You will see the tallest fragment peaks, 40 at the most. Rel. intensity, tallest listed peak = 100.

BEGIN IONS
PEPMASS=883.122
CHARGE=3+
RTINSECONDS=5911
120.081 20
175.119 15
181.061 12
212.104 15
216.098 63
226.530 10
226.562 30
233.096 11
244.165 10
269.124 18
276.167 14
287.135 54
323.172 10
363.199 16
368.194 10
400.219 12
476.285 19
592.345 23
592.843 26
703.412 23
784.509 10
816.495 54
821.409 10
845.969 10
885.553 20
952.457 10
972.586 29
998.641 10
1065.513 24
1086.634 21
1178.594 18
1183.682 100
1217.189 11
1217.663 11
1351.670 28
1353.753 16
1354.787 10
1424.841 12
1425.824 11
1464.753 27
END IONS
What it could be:
1. AFEEAEKNSPAIIFIDEIDSIAPK (60%)
Peak labels: 120.08 F immonium, 244.17 y2
Probable co-eluting peptide: SQALMAELLHEAGLPNGVLNIISTR, 3+, precursor 883.15. Ions: 175.12 y1, 216.10 b2, 276.17 y2, 287.14 b3, 363.20 y3, 400.22 b4, 476.29 y4, 703.41 y6, 816.50 y7, 972.59 y9, 1086.63 y10, 1183.68 y11, 1351.67 b13, 1464.75 b14

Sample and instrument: The sample comes from Fomitopsis pinicola. Digestion was done with trypsin. Data acquired on Orbitrap Exploris 480.